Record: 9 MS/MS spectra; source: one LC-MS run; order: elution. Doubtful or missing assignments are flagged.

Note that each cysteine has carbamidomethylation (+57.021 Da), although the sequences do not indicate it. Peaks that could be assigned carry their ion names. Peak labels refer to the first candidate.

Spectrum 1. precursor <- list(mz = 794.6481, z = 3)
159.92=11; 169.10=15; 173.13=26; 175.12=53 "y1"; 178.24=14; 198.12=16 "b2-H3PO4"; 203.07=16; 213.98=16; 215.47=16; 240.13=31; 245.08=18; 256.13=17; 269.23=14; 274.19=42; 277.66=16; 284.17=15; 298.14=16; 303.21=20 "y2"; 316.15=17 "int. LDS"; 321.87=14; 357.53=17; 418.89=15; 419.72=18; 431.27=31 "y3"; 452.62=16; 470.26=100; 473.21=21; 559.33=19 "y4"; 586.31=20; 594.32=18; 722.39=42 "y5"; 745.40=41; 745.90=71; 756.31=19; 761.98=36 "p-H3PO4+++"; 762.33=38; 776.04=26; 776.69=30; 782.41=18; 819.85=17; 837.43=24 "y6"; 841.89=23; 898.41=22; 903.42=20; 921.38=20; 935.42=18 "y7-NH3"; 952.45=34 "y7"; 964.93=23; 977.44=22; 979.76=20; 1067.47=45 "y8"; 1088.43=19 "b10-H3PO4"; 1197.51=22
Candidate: KS[Phospho]LDSDESEDEDDDYQQKR
Certainty: 45%
Other contenders: KSLDS[Phospho]DESEDEDDDYQQKR (30%); KSLDSDES[Phospho]EDEDDDYQQKR (25%)
These differ only in where the modification sits.
Protein match: 28 kDa heat- and acid-stable phosphoprotein (Pdap1, Q3UHX2); Position in protein: 56-74

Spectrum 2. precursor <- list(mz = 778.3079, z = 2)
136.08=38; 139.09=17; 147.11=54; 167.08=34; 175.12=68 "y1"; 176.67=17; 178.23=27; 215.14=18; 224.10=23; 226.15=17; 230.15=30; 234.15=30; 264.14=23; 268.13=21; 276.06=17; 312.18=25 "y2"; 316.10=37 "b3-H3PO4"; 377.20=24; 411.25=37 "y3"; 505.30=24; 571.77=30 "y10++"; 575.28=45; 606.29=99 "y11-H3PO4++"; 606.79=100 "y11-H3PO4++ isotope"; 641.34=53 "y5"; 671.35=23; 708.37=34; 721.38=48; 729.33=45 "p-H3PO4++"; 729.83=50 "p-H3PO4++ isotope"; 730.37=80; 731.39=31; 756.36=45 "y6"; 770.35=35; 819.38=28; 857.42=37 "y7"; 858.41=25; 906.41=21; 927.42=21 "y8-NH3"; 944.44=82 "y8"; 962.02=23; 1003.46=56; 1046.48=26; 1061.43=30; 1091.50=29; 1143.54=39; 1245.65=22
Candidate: DMS[Phospho]PTSTDTEVHR
Certainty: 99%
Other contenders: none
Modifications: phosphorylation on S3; Formula: C58H95N18O28PS; Calculated monoisotopic mass: 1554.6022 Da; Error: -0.6 ppm; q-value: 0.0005; Protein match: AHNAK nucleoprotein 2 (Ahnak2, A0A7N9VR94); Position in protein: 284-296

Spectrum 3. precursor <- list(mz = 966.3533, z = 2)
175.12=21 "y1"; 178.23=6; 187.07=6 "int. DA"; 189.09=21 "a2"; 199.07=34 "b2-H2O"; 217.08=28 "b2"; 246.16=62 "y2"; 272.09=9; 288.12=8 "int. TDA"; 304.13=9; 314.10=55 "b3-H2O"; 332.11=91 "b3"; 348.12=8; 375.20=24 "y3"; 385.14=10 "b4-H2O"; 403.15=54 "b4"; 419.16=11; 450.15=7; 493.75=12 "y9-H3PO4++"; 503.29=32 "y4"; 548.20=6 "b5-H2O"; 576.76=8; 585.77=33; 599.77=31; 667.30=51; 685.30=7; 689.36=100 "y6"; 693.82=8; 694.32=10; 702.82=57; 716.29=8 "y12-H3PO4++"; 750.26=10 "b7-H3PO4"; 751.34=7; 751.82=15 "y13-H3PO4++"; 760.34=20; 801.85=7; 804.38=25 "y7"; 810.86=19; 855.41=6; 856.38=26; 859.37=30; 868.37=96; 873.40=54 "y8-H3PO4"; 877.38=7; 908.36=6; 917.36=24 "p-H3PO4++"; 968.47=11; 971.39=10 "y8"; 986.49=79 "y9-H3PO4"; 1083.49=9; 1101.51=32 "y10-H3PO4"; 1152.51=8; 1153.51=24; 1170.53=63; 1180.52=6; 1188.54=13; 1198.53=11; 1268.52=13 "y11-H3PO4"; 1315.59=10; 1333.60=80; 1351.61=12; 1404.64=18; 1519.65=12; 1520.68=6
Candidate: DTDAYS[Phospho]DLS[Phospho]DGEKEAR
Certainty: 99%
Other contenders: none
Modifications: phosphorylation on S6 and phosphorylation on S9; Formula: C71H112N20O39P2; Calculated monoisotopic mass: 1930.6871 Da; Error: +2.6 ppm; Protein match: Protein FAM131B (Fam131b, Q3TY60); Position in protein: 109-124

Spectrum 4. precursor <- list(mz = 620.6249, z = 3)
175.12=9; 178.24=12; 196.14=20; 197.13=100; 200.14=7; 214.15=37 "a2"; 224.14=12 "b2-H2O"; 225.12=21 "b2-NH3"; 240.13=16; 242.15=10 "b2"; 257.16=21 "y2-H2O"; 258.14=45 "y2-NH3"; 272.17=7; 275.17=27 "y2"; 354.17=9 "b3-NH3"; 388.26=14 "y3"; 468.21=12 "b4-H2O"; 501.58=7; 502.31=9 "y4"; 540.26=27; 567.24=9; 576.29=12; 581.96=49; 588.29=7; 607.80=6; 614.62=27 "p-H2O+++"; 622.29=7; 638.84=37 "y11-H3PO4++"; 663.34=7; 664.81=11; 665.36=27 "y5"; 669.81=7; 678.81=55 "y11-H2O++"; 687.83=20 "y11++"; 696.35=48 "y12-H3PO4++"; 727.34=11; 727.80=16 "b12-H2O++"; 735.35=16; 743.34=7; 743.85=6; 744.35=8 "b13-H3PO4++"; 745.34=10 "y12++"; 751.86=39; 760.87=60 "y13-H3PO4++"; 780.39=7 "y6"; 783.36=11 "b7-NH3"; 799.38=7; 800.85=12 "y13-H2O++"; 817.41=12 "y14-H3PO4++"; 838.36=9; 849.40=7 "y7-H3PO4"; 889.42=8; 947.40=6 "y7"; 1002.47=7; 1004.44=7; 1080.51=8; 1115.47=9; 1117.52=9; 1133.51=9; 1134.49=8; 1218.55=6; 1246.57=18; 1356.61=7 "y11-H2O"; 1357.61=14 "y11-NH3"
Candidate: QLEDGRTLS[Phospho]DYNIQK
Certainty: 98%
Other contenders: none
Modifications: phosphorylation on S9; Formula: C75H123N22O31P; Calculated monoisotopic mass: 1858.8462 Da; Error: +3.6 ppm; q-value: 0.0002

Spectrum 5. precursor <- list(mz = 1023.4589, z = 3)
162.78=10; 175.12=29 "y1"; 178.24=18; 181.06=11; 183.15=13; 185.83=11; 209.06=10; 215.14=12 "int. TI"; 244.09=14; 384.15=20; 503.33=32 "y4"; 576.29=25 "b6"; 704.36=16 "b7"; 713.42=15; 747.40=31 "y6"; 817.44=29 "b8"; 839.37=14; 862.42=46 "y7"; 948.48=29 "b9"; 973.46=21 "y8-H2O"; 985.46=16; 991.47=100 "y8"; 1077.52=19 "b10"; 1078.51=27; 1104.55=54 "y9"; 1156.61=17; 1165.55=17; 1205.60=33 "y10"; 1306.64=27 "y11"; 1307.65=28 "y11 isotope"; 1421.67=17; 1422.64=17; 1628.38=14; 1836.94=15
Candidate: KSSSSVQLMESSES[Phospho]TNTTIEDEDTKVR
Certainty: 35%
Other contenders: KSSSSVQLMESS[Phospho]ESTNTTIEDEDTKVR (30%); KSSSSVQLMES[Phospho]SESTNTTIEDEDTKVR (25%); KSSSSVQLMESSEST[Phospho]NTTIEDEDTKVR (10%)
These differ only in where the modification sits.
Protein match: Isoform Alpha KAP of Calcium/calmodulin-dependent protein kinase type II subunit alpha (Camk2a, P11798-2); Position in protein: 42-68

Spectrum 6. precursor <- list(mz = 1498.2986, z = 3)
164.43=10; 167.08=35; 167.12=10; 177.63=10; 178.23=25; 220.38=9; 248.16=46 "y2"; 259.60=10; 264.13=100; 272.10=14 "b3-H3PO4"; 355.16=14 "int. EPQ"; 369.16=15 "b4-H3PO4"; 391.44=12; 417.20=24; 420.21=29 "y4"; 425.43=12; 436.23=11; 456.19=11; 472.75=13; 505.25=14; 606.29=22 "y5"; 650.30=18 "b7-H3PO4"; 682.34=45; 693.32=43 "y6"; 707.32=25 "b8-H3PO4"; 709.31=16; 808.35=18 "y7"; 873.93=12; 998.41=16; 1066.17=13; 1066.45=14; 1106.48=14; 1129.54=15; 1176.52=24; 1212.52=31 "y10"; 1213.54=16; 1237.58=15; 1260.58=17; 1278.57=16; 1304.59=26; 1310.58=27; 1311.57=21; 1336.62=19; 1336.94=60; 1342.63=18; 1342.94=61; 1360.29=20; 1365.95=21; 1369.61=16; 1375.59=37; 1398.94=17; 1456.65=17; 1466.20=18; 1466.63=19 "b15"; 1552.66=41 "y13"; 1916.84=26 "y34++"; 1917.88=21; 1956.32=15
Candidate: MAS[Phospho]PPPSGPPSAAHTPFHQS[Phospho]PVEEKSEPQDFQEDSWGDTK
Certainty: 45%
Other contenders: MAS[Phospho]PPPSGPPSAAHTPFHQSPVEEKS[Phospho]EPQDFQEDSWGDTK (15%); MAS[Phospho]PPPSGPPSAAHT[Phospho]PFHQSPVEEKSEPQDFQEDSWGDTK (15%)
These differ only in where the modification sits.

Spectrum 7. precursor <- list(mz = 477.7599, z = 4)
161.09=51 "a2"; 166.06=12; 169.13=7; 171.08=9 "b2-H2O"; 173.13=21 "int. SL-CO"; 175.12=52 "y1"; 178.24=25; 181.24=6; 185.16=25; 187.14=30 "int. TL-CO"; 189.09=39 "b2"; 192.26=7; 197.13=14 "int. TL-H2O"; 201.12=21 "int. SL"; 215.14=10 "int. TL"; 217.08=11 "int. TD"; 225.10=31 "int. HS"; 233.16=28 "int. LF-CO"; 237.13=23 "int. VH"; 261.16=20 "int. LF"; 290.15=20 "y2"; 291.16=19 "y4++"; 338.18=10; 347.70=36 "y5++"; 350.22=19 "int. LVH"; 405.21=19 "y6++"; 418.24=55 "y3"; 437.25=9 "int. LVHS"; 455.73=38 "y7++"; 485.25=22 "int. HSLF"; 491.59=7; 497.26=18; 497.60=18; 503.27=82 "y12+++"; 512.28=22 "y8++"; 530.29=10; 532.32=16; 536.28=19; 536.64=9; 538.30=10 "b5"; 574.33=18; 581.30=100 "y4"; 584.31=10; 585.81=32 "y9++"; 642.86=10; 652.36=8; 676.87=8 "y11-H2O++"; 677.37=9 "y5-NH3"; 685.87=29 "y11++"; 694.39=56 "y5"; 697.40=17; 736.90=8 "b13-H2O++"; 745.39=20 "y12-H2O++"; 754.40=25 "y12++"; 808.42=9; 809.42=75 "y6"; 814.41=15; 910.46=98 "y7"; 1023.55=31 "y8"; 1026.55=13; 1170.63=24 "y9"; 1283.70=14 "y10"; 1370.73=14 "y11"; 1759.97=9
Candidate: STLVHSLFLTDLYKDR
Certainty: 99%
Other contenders: none
Modifications: none; Formula: C87H138N22O26; Calculated monoisotopic mass: 1907.0153 Da; Error: -2.5 ppm; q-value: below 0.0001

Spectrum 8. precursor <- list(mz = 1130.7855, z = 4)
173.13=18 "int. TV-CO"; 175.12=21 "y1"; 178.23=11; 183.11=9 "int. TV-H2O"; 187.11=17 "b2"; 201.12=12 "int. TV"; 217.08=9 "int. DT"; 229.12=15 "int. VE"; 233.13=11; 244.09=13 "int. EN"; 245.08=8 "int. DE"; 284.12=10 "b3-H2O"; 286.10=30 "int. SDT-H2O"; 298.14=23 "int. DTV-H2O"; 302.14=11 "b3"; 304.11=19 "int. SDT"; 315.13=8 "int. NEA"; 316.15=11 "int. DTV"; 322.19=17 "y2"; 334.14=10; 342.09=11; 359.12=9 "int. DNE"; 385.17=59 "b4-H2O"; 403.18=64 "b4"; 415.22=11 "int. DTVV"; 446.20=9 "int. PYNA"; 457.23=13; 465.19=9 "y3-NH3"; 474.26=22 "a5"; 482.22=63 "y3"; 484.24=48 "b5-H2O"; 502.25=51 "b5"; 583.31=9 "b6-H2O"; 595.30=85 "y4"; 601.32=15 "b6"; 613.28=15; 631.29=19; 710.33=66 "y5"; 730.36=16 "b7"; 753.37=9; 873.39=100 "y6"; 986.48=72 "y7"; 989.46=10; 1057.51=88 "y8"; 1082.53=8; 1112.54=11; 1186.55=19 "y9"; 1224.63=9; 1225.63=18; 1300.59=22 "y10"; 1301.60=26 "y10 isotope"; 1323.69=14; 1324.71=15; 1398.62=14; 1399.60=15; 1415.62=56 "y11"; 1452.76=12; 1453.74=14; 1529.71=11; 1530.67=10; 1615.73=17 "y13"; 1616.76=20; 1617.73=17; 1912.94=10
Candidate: VSDTVVEPYNATLSVHQLVENTDETYSIDNEALYDICFR
Certainty: 90%
Other contenders: none
Modifications: only the fixed ones; Formula: C197H299N49O71S; Calculated monoisotopic mass: 4519.1013 Da; Error: +2.6 ppm; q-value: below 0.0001; Protein match: Tubulin beta-2A chain (Tubb2a, Q7TMM9); Position in protein: 175-213

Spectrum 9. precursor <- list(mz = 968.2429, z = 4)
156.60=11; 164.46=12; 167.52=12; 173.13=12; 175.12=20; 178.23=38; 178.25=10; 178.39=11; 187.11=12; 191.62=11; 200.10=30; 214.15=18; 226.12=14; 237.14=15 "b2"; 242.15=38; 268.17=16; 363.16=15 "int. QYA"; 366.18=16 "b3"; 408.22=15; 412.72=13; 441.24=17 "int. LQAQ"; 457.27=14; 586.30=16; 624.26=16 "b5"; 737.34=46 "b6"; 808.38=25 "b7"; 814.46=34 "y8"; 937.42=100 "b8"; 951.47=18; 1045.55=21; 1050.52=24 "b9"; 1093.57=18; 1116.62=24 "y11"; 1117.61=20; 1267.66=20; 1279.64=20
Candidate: VHEEEIAELQAQIQYAQISVEMDVSSKPDLSAALK
Certainty: 90%
Other contenders: none
Modifications: none; Formula: C168H273N43O59S; Calculated monoisotopic mass: 3868.9404 Da; Error: +0.5 ppm; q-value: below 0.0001; Protein match: Neurofilament light polypeptide (Nefl, P08551); Position in protein: 226-260

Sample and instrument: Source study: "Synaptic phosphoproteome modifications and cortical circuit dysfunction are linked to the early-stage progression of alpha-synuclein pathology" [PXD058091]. Sample from Mus musculus. Recorded for this sample: strain: C57; material: sensorimotor cortex homogenate; treatment: alpha-synuclein preformed fibrils; time: 3 months post-injection; extract: phosphopeptide enrichment (PolyMAC). The proteins underwent trypsin digestion. Spectra were recorded on Orbitrap Fusion Lumos using HCD fragmentation.